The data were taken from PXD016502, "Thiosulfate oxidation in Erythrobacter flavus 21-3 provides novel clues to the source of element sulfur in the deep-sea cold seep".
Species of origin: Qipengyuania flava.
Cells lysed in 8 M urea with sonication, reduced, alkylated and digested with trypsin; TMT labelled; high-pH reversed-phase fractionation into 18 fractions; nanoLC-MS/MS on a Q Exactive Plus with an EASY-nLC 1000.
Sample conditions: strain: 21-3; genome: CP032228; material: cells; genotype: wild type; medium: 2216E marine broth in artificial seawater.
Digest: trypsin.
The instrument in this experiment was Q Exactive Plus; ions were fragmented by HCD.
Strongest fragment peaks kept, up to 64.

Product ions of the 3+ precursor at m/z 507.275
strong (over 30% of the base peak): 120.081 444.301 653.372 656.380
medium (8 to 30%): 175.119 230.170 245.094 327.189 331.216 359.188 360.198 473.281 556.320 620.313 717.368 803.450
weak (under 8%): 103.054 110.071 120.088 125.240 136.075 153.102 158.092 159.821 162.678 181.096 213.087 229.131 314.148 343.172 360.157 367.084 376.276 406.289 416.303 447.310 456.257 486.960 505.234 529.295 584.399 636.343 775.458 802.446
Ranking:
1. (tmt)-TLPDFPM(ox)INAR [high]
Formula: C65[13C]4H111N16[15N]O19S
Bond coverage: 8 of 10
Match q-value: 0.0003
Observed mass: 1518.803 Da
Assignments:
- y(1), 175.119
- y(3), 360.198
- y(4), 473.281
- y(5), 620.313
- y(6), 717.368
- y(6)++, 359.188
- b(1), 331.216
- b(2), 444.301
- b(4), 656.380
- b(5), 803.450
- y(1)-NH3, 158.092
- y(2)-NH3, 229.131
- y(3)-NH3, 343.172
- y(4)-NH3, 456.257
- y(5)-CH4SO, 556.320
- y(6)-CH4SO, 653.372
- y(6)-CH4SO++, 327.189
- a(2), 416.303
- a(5), 775.458
- int(PD), 213.087
- int(PM(ox)), 245.094
- int(PDF), 360.157
- Imm-F, 120.081
- cleaved tag, 230.170